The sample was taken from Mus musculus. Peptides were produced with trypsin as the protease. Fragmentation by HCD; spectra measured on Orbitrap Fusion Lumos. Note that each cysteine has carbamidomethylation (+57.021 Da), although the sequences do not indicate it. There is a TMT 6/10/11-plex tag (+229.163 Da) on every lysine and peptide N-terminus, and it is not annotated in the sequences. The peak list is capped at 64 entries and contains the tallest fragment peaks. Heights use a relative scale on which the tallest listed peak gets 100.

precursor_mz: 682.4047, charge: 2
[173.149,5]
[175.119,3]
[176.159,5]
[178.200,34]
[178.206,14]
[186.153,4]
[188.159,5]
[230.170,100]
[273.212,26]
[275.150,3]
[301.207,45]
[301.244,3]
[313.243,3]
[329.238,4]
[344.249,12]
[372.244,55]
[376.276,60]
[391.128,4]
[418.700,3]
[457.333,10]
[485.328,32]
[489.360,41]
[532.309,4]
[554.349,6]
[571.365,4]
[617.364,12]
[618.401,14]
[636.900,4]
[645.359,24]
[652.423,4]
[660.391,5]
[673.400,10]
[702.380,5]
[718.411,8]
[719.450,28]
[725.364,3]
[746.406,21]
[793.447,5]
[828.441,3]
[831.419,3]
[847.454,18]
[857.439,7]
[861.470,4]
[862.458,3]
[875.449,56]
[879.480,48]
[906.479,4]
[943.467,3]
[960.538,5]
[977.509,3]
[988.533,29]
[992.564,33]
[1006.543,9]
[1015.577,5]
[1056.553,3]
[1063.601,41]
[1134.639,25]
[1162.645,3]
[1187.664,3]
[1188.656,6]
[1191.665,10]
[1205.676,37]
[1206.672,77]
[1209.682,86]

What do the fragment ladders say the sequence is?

Precursor: m/z 682.4047; charge: 2+; neutral mass: 1362.795 Da.

y series, read from the C-terminus, starting from water plus a proton (19.018):
y1 376.276: +357.258 = K(+229.16)
y2 489.360: +113.084 = L/I
y3 618.401: +129.041 = E
y4 719.450: +101.049 = T
y5 879.480: +160.030 = C(+57.02)
y6 992.564: +113.084 = L/I
y7 1063.601: +71.037 = A
Last y -> MH+ (whole peptide): 300.20 = A with the terminal +229.16

b series, N-terminal end first, starting from the mass of a proton (1.007):
b1 301.207: +300.200 = A with the terminal +229.16
b2 372.244: +71.037 = A
b3 485.328: +113.084 = L/I
b4 645.359: +160.031 = C(+57.02)
b5 746.406: +101.047 = T
b6 875.449: +129.043 = E
b7 988.533: +113.084 = L/I
Last b -> MH+ - H2O (whole peptide): 357.26 = K(+229.16)

With a calculated mass of 1362.795 Da, AALCTELK is the matched peptide. Telling L from I takes more than these masses.

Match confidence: 0.99
Annotation: tag ion at 230.170 | y1 at 376.276 | b6 at 875.449 | b2 at 372.244 | y5 at 879.480 | b1 at 301.207 | y2 at 489.360 | y7 at 1063.601 | y6 at 992.564 | b3 at 485.328 | b7 at 988.533 | y4 at 719.450 | a1 at 273.212 | b4 at 645.359 | b5 at 746.406 | a6 at 847.454 | y3 at 618.401 | a2 at 344.249 | a4 at 617.364 | precursor-H2O^2 at 673.400 | a3 at 457.333 | a5 at 718.411 | b6-H2O at 857.439 | a7 at 960.538 | internal-CTE at 391.128 | y7^2 at 532.309 | y5-H2O at 861.470 | y5-NH3 at 862.458